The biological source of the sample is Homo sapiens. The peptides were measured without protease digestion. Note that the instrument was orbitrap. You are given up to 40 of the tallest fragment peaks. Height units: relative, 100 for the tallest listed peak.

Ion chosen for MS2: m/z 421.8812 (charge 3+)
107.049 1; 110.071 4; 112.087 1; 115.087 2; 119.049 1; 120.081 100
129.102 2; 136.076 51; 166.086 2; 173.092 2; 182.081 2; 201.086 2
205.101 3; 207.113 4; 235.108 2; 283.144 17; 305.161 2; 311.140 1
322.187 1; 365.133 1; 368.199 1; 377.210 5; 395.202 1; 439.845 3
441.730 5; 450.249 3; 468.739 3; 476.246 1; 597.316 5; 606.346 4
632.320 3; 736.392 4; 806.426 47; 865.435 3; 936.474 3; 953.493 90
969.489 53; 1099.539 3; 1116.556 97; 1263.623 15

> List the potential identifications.
FYAERFQRF
Probability: 0.99

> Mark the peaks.
112.087,imm(R-NH3)
120.081,imm(F)
136.076,imm(Y)
166.086,y1
173.092,internal AE-CO
201.086,internal AE
207.113,internal YA-CO
235.108,internal YA
283.144,a2
305.161,y2-NH3
311.140,b2
322.187,y2
377.210,y5++
441.730,y6++
450.249,y3
468.739,y7-NH3++
597.316,y4
632.320,precursor++
736.392,y5-NH3
865.435,y6-NH3
936.474,y7-NH3
953.493,y7
1099.539,y8-NH3
1116.556,y8
1263.623,precursor

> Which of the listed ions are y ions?
y1, y2, y3, y4, y5, y6, y7 and y8.

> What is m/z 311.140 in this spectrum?
m/z 311.140 corresponds to b2, i.e. the first 2 residues (FY), charge 1+.

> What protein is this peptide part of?
Phosphatidylinositol 4-phosphate 5-kinase type-1 alpha (PIP5K1A, Q99755), residues 436 to 444.